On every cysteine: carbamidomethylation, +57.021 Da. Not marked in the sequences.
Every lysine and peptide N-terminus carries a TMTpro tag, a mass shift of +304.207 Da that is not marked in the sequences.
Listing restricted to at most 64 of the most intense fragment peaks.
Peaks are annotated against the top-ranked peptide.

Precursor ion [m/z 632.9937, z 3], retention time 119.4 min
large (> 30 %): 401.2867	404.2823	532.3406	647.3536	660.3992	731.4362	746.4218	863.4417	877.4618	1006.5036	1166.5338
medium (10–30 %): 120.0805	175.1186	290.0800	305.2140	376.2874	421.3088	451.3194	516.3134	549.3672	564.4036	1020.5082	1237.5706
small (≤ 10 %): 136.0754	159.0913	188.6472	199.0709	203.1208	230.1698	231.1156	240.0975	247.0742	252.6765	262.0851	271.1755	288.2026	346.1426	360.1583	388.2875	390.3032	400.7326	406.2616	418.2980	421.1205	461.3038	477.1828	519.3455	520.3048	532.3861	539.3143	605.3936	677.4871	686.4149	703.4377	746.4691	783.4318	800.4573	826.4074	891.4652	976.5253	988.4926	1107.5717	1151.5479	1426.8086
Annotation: y1 175.1186 | y2 288.2026 | y3 401.2867 | y4 516.3134 | y5 647.3536 | y6 746.4218 | y7 877.4618 | y8 1006.5036 | y9 1166.5338 | y10 1237.5706 | b1 404.2823 | b2 532.3406 | b3 660.3992 | b4 731.4362 | b5 891.4652 | b6 1020.5082 | b7 1151.5479 | y2-NH3 271.1755 | y8-H2O 988.4926 | a1 376.2874 | a4 703.4377 | internal MV-CO 203.1208 | internal MV 231.1156 | internal MD 247.0742 | internal CE-CO 262.0851 | internal CE 290.0800 | internal VMD 346.1426 | internal EMV 360.1583 | internal CEM 421.1205 | internal MVMD 477.1828 | cleaved tag 305.2140
Possible sequences:
  VQQACEMVMDILR	firm, 99%
PTMs: only the fixed ones
Monoisotopic mass: 1895.9592 Da
Matched intensity: 74%
Bond coverage: 12 of 12
Source protein: Far upstream element-binding protein 2 (Khsrp, Q3U0V1)
Residues whose order the peaks leave open: none

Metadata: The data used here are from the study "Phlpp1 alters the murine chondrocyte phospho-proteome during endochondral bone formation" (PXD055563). The material is from Mus musculus. Experimental condition: material: chondrocytes; extract: total protein (unenriched); fraction: 10. The proteins were cleaved with trypsin. Instrument = Orbitrap Fusion Lumos.